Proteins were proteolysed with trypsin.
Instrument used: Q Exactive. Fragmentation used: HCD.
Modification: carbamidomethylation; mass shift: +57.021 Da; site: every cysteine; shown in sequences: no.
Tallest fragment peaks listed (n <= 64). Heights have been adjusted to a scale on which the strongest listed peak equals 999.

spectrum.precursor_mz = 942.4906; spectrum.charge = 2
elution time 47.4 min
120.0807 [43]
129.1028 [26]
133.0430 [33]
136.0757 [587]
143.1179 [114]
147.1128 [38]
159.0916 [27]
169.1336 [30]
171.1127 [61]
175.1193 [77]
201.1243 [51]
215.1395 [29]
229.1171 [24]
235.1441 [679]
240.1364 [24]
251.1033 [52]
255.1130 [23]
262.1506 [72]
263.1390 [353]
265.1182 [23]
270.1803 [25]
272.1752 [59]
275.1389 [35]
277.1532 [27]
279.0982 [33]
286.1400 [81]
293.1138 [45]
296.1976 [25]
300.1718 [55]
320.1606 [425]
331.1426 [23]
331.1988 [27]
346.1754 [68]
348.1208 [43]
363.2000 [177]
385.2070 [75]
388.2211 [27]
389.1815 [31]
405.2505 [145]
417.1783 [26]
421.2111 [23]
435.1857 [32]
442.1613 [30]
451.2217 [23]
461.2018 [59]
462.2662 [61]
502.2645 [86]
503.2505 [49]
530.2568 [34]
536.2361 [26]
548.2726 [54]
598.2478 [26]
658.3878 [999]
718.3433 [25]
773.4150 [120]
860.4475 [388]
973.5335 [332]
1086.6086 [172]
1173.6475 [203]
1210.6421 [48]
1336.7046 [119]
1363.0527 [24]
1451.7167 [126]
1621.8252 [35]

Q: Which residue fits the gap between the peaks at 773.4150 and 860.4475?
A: They sit 87.0325 apart, and that matches serine (S) (residue mass 87.0320).

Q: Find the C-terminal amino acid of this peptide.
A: It is arginine (R).

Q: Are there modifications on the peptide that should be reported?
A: Negative.

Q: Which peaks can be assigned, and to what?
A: 136.0757 (imm Y) | 143.1179 (internal GI-CO) | 171.1127 (internal GI) | 175.1193 (y1) | 201.1243 (internal SL) | 229.1171 (internal ID) | 235.1441 (a2) | 251.1033 (internal YS) | 262.1506 (y2) | 263.1390 (b2) | 270.1803 (internal VGI) | 279.0982 (internal DY) | 286.1400 (internal GID) | 296.1976 (internal PVV) | 320.1606 (b3) | 346.1754 (y3-NH3) | 363.2000 (y3) | 385.2070 (internal VGID) | 462.2662 (y4) | 530.2568 (b5-H2O) | 548.2726 (b5) | 658.3878 (y6) | 773.4150 (y7) | 860.4475 (y8) | 973.5335 (y9) | 1086.6086 (y10) | 1173.6475 (y11) | 1336.7046 (y12) | 1621.8252 (y15)

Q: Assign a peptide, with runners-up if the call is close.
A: YVGIDYSLLSDPVVTSR (almost certain, 99%)

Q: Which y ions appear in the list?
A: y1, y2, y3, y4, y6, y7, y8, y9, y10, y11, y12 and y15.

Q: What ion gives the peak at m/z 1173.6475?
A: Ion: y11. m/z: 1173.6475. Corresponds to the last 11 residues (SLLSDPVVTSR), charge 1+.